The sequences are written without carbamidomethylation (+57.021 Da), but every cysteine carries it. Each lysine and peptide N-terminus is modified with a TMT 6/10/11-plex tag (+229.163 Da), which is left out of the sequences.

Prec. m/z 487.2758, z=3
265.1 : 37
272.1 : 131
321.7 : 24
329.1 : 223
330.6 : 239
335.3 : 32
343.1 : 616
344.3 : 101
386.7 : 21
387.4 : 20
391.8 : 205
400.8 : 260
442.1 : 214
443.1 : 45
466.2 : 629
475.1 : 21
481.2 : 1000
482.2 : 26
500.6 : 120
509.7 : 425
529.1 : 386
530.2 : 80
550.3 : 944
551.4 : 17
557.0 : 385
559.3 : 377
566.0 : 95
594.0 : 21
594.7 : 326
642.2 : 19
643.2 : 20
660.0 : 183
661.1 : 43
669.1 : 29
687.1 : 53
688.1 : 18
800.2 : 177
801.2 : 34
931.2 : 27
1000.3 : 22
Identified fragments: 272.1 y_2, 442.1 y_4, 529.1 y_5, 265.1 y_5^2, 660.0 y_6, 330.6 y_6^2, 687.1 b_4, 800.2 b_5, 400.8 b_5^2, 931.2 b_6, 466.2 b_6^2, 509.7 b_7^2, 594.7 b_9^2, 321.7 y_6-18^2, 669.1 b_4-18, 391.8 b_5-18^2, 500.6 b_7-18^2, 343.1 y_3 or b_1, 550.3 b_8-18^2 or y_10-18^2, 559.3 y_10^2 or b_8^2, 481.2 p-18^3, 530.2 y_5+i, 661.1 y_6+i, 688.1 b_4+i, 801.2 b_5+i
Peptide: LQESLMSVAPR
Chance of being right: 99%
Formula: C60[13C]4H111N16[15N]O19S
Calculated monoisotopic mass: 1458.8067 Da
Share of listed intensity explained: 86%
Bonds covered: 5 of 10
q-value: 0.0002
Protein: 4-aminobutyrate aminotransferase, mitochondrial (Abat, P61922)
Protein positions: 143-153
Species: Mus musculus
Order not fixed by the main ion series: L1-S4, V8-A9, P10-R11

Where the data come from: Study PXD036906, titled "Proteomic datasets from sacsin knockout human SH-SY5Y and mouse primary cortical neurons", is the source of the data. The material is from Mus musculus. The protease used was trypsin. Acquired with CID fragmentation. Fragment masses are of low resolution, good to about 0.5 m/z.